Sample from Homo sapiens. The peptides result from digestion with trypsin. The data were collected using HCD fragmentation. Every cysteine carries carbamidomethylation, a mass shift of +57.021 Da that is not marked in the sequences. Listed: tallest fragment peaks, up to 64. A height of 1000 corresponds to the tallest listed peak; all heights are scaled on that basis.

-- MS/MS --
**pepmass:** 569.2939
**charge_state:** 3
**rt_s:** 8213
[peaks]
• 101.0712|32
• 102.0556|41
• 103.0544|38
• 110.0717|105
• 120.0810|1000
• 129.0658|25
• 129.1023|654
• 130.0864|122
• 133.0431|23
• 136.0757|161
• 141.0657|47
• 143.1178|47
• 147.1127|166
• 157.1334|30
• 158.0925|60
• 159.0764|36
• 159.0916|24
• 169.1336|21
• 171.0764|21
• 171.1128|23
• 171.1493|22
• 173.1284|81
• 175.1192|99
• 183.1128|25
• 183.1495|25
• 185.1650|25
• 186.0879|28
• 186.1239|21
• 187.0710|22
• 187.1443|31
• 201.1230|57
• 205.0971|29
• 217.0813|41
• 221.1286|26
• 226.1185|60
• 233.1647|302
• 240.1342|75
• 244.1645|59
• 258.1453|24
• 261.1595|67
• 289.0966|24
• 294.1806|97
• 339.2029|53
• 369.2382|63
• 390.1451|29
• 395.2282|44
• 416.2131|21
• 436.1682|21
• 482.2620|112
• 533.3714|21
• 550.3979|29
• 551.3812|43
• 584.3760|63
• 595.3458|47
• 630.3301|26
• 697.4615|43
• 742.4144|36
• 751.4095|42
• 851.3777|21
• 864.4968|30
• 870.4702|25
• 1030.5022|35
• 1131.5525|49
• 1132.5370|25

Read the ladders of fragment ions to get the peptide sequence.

Precursor m/z 569.2939, charge 3+, neutral mass 1704.860 Da.

Start at 19.018 (water plus a proton) and follow the y series from the C-terminus:
y1 147.1127: +128.0949 = K
y2 294.1806: +147.0679 = F
y3 395.2282: +101.0476 = T
y4 482.2620: +87.0338 = S
y5 595.3458: +113.0838 = L/I
y6 742.4144: +147.0686 = F
y7 870.4702: +128.0558 = Q
y8 1030.5022: +160.0320 = C(+57.02)
y9 1131.5525: +101.0503 = T
The last y ion falls 574.31 short of MH+, which corresponds to unidentified residues

From these steps alone: {574.31}TCQFLSTFK. Read L as L or I.

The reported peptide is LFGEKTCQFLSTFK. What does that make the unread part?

574.31 = LFGEK (calculated 574.311)
Whole peptide: calculated 1704.855 Da, measured 1704.860.

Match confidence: 99%
Identified fragments: imm Q (101.0712); imm E (102.0556); imm F (120.0810); y(1)-H2O (129.1023); y(1)-NH3 (130.0864); imm C(cam) (133.0431); y(1) (147.1127); GE-CO internal (159.0764); LS-CO internal (173.1284); LS-H2O internal (183.1128); GE internal (187.0710); LS internal (201.1230); FG internal (205.0971); a(2) (233.1647); EK-H2O internal (240.1342); EK internal (258.1453); b(2) (261.1595); CQ internal (289.0966); y(2) (294.1806); TCQ internal (390.1451); y(3) (395.2282); GEKT internal (416.2131); CQF internal (436.1682); y(4) (482.2620); y(5) (595.3458); y(10)^2 (630.3301); y(6) (742.4144); y(7) (870.4702); y(8) (1030.5022); y(9) (1131.5525)